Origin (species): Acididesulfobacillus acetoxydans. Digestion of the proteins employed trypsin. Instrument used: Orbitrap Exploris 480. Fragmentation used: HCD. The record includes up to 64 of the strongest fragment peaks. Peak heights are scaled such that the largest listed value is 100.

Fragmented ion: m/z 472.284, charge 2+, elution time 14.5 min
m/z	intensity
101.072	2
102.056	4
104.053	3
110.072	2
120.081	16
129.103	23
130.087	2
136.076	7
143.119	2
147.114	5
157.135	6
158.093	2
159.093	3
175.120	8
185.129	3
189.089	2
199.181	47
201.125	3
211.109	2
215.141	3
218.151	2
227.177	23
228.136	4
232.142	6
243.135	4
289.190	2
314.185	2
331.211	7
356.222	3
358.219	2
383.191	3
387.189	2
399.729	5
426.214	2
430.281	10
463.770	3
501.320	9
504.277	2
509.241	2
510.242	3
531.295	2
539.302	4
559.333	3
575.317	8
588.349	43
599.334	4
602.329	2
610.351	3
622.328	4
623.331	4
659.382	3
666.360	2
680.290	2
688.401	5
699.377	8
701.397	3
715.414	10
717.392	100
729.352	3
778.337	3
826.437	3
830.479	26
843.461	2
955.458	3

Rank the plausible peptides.
ILESAVVGR (confidence 99%)

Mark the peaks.
175.120 y1 | 232.142 y2 | 331.211 y3 | 430.281 y4 | 501.320 y5 | 588.349 y6 | 717.392 y7 | 830.479 y8 | 227.177 b2 | 356.222 b3 | 158.093 y1-NH3 | 314.185 y3-NH3 | 699.377 y7-H2O | 199.181 a2 | 463.770 precursor-NH3++ | 215.141 LE-CO internal | 243.135 LE internal | 387.189 ESAV internal | 102.056 immonium E
Probably mixed in: LAEVRGESPEKIASQAAK, 4+, precursor 471.76. Ions: 147.114 y1 | 185.129 b2 | 218.151 y2 | 289.190 y3 | 504.277 y5 | 575.317 y6 | 688.401 y7